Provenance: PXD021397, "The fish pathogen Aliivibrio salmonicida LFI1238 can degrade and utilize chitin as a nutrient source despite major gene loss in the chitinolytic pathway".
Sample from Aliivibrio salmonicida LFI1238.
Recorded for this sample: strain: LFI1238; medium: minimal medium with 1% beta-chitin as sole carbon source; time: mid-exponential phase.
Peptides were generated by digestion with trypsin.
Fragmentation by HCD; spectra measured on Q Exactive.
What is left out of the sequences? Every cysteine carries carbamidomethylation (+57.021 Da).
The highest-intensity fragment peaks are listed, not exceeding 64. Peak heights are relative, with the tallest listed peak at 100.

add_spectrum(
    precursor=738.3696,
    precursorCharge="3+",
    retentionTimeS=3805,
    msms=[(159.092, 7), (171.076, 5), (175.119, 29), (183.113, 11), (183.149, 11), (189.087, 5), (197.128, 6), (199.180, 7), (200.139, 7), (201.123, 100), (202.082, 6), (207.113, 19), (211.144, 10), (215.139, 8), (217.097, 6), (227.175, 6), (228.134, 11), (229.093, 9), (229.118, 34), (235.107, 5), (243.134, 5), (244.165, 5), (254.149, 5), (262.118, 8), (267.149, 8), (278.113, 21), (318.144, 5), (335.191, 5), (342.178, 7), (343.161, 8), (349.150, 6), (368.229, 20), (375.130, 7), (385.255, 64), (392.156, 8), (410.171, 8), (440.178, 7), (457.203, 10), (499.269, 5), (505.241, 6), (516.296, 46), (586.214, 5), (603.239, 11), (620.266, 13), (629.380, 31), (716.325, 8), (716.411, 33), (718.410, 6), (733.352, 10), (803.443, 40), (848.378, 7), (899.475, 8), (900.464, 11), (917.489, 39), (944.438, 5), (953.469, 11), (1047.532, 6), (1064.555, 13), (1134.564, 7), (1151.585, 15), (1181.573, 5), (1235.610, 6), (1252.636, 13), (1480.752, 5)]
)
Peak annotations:
175.12 y1
385.26 y3
516.30 y4
629.38 y5
716.41 y6
803.44 y7
917.49 y8
1064.56 y9
1151.59 y10
1252.64 y11
1480.75 y13
229.12 b2
620.27 b5
733.35 b6
848.38 b7
368.23 y3-NH3
499.27 y4-NH3
899.48 y8-H2O
900.46 y8-NH3
1047.53 y9-NH3
1134.56 y10-NH3
1235.61 y11-NH3
603.24 b5-NH3
716.33 b6-NH3
944.44 b8-NH3
201.12 a2
171.08 int TS-H2O
183.15 int PL-CO
189.09 int TS
197.13 int IT-H2O
200.14 int NL-CO
202.08 int NS
207.11 int SF-CO
211.14 int PL
215.14 int IT
217.10 int SF-H2O
228.13 int NL
229.09 int NN
235.11 int SF
262.12 int FN
278.11 int YN
342.18 int NNL
343.16 int NLD
349.15 int SFN
392.16 int YNN
457.20 int NNLD
505.24 int IYNN
Top hit: DIYNNLDITSFNSSLMPLR [0.99]
Calculated monoisotopic mass: 2212.0834 Da
Error: +1.6 ppm
Matched intensity: 87%
Bond coverage: 14 of 18
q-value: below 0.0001
Source protein: Putative exported protein (VSAL_I0032, B6ENY5)
Protein positions: 22-40
Observed mass: 2212.087 Da